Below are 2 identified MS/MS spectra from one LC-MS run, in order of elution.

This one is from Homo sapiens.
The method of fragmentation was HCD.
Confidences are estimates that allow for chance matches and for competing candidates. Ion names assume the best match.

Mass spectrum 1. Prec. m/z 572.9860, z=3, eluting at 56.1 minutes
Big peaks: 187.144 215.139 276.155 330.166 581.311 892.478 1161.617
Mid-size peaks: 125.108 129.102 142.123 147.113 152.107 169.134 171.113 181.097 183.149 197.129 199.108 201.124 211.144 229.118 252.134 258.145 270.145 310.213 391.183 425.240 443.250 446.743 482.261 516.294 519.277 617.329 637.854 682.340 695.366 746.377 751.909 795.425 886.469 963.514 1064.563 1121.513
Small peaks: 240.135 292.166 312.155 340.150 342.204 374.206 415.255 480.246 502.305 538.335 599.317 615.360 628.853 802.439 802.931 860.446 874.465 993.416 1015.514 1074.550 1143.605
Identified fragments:
147.113 y1+
276.155 y2+
391.183 y3+
519.277 y4+
682.340 y5+
795.425 y6+
892.478 y7+
446.743 y7++
963.514 y8+
482.261 y8++
1064.563 y9+
1161.617 y10+
581.311 y10++
637.854 y11++
695.366 y12++
751.909 y13++
802.439 y14++
215.139 b2+
443.250 b4+
129.102 y1-H2O+
258.145 y2-H2O+
874.465 y7-H2O+
1143.605 y10-H2O+
628.853 y11-H2O++
197.129 b2-H2O+
310.213 b3-H2O+
425.240 b4-H2O+
187.144 a2+
415.255 a4+
171.113 internal PT-CO
181.097 internal PT-H2O
183.149 internal LP-CO
199.108 internal PT
201.124 internal LD-CO
211.144 internal LP
229.118 internal LD
252.134 internal PTA-H2O
270.145 internal PTA
292.166 internal YK
312.155 internal TLD-H2O
330.166 internal TLD
342.204 internal LDL
374.206 internal PLY
502.305 internal PLYK
617.329 internal PLYKD
746.377 internal PLYKDE
Putative peptide: LTLDLPTAPLYKDEK
Confidence: 99%
Molecular formula: C79H129N17O25; Calculated mass: 1715.9346 Da; Precursor mass error: +0.9 ppm; Protein match: Ubiquitin carboxyl-terminal hydrolase 39 (USP39, Q53GS9); Taxon: Homo sapiens; Precursor neutral mass: 1715.936 Da

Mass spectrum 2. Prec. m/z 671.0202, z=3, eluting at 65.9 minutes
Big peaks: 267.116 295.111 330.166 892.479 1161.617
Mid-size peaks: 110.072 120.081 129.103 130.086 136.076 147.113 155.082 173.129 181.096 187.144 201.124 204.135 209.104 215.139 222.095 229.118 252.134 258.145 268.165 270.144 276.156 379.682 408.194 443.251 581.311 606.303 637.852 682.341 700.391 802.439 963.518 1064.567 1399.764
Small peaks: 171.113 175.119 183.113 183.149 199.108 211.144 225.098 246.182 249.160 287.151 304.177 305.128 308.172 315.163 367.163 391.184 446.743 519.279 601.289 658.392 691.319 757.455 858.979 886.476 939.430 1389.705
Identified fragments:
147.113 y1+
276.156 y2+
391.184 y3+
519.279 y4+
682.341 y5+
892.479 y7+
446.743 y7++
963.518 y8+
1064.567 y9+
1161.617 y10+
581.311 y10++
637.852 y11++
802.439 y14++
858.979 y15++
295.111 b2+
408.194 b3+
129.103 y1-H2O+
130.086 y1-NH3+
258.145 y2-H2O+
267.116 a2+
171.113 internal PT-CO
181.096 internal PT-H2O
183.149 internal LP-CO
187.144 internal LT-CO
199.108 internal PT
201.124 internal LD-CO
211.144 internal LP
215.139 internal LT
229.118 internal LD
252.134 internal PTA-H2O
270.144 internal PTA
330.166 internal TLD
443.251 internal LTLD
136.076 imm Y
Putative peptide: MYLTLDLPTAPLYKDEK
Confidence: 99%
Molecular formula: C93H147N19O28S; Calculated mass: 2010.0384 Da; Precursor mass error: +0.2 ppm; Protein match: Ubiquitin carboxyl-terminal hydrolase 39 (USP39, Q53GS9); Taxon: Homo sapiens; Precursor neutral mass: 2010.039 Da